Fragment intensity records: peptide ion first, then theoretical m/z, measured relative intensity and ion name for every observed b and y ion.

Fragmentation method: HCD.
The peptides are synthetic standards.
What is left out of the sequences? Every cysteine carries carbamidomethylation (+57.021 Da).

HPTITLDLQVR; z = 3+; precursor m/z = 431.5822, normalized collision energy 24
175.119 11 y1+
201.627 3 y3++
235.119 30 b2+
258.169 7 y4++
274.187 23 y2+
275.653 2 b5++
336.167 4 b3+
372.224 5 y6++
402.246 63 y3+
449.251 22 b4+
515.330 47 y4+
550.298 49 b5+
630.357 100 y5+
663.382 12 b6+
743.441 16 y6+
778.409 29 b7+
844.489 3 y7+

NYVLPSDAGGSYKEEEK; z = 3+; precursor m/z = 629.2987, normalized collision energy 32
147.113 5 y1+
276.155 7 y2+
278.114 31 b2+
377.182 33 b3+
405.198 2 y3+
413.203 2 y6++
490.266 1 b4+
513.741 2 y9++
534.241 3 y4+
549.259 4 y10++
606.773 6 y11++
650.289 10 y12++
662.336 3 y5+
698.815 100 y13++
755.357 24 y14++
804.891 4 y15++
825.399 3 y6+
912.431 2 y7+
969.452 4 y8+
1026.474 12 y9+
1097.511 7 y10+
1212.538 5 y11+
1299.570 7 y12+
1396.623 5 y13+

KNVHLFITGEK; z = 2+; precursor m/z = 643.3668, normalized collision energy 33
147.113 68 y1+
243.145 25 b2+
276.155 14 y2+
333.177 63 y3+
342.214 32 b3+
370.216 8 b6++
426.758 4 b7++
434.225 86 y4+
472.764 44 y8++
479.272 37 b4+
505.793 7 b9++
522.298 8 y9++
547.309 37 y5+
570.314 7 b10++
579.319 26 y10++
592.357 32 b5+
694.377 86 y6+
739.425 29 b6+
807.461 95 y7+
852.509 22 b7+
944.520 100 y8+
953.557 12 b8+
1010.578 11 b9+
1043.588 41 y9+
1139.621 16 b10+
1157.631 29 y10+

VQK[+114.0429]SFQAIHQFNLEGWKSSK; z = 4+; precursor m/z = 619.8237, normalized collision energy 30
147.113 27 y1+
228.134 54 b2+
318.179 9 y5++
321.177 29 y3+
346.690 21 y6++
411.211 10 y7++
449.272 20 y4+
470.272 27 b3+
476.918 5 b11+++
487.581 19 y12+++
548.955 6 y14+++
577.309 14 b9++
598.309 11 y10++
641.339 14 b10++
662.338 16 y11++
669.674 30 y17+++
692.373 100 y6+
714.873 32 b11++
730.868 48 y12++
750.387 75 y18+++
771.894 57 b12++
787.410 45 y13++
821.415 43 y7+
822.928 26 y14++
828.436 13 b13++
886.958 14 y15++
934.499 9 y8+
960.492 22 y16++
1004.008 14 y17++
1016.552 9 b8+
1048.542 10 y9+
1195.611 10 y10+

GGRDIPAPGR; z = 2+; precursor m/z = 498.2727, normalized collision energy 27
175.119 30 y1+
271.151 14 b3+
329.193 15 y3+
334.180 2 b7++
382.706 2 b8++
386.178 50 b4+
400.230 5 y4+
441.251 4 y8++
497.283 100 y5+
499.262 21 b5+
596.315 2 b6+
610.367 57 y6+
667.352 55 b7+
725.394 21 y7+
821.426 20 b9+

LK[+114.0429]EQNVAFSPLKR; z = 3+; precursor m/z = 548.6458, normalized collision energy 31
175.119 9 y1+
243.140 3 b3++
257.179 13 y4++
300.695 13 y5++
303.214 2 y2+
307.169 2 b4++
356.229 6 b2+
364.190 20 b5++
374.229 10 y6++
409.748 12 y7++
413.725 17 b6++
416.298 4 y3+
449.243 5 b7++
459.282 3 y8++
485.272 4 b3+
513.351 45 y4+
516.303 3 y9++
566.293 2 b9++
580.333 5 y10++
600.383 49 y5+
613.330 13 b4+
644.854 26 y11++
727.373 58 b5+
747.451 100 y6+
765.923 17 y12++
818.488 81 y7+
826.442 15 b6+
897.479 15 b7+
917.557 6 y8+
1031.600 4 y9+
1044.547 1 b8+

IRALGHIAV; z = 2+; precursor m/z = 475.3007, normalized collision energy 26
118.086 1 y1+
189.123 9 y2+
302.207 4 y3+
324.701 100 b6++
381.243 79 b7++
416.761 92 b8++
454.314 2 b4+
496.288 1 y5+
511.335 5 b5+
648.394 89 b6+
680.409 1 y7+
761.478 9 b7+

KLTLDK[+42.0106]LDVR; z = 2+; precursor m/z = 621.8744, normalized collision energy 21
175.119 3 y1+
242.186 6 b2+
274.187 100 y2+
343.234 2 b3+
389.214 2 y3+
456.318 3 b4+
501.285 2 y8++
502.298 2 y4+
557.827 5 y9++
571.345 9 b5+
672.404 11 y5+
741.451 2 b6+
787.431 7 y6+
854.535 2 b7+
900.515 6 y7+
969.562 75 b8+
1001.563 19 y8+
1114.647 13 y9+

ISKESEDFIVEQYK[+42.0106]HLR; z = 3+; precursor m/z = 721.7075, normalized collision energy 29
175.119 22 y1+
201.123 17 b2+
288.203 9 y2+
425.262 25 y3+
458.261 9 b4+
557.804 28 y8++
595.367 36 y4+
614.346 9 y9++
687.880 8 y10++
745.394 11 y11++
758.431 41 y5+
789.362 10 b7+
809.915 9 y12++
853.431 58 y13++
886.489 43 y6+
917.952 100 y14++
936.431 39 b8+
982.000 41 y15++
1015.532 74 y7+
1025.516 48 y16++
1049.515 31 b9+
1114.600 71 y8+

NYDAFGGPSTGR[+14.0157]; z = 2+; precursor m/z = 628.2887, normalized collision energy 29
189.135 3 y1+
246.156 2 y2+
278.114 43 b2+
393.140 30 b3+
396.704 2 y8++
464.178 23 b4+
531.289 17 y5+
588.310 23 y6+
611.246 2 b5+
645.331 100 y7+
792.400 71 y8+
863.437 36 y9+
978.464 70 y10+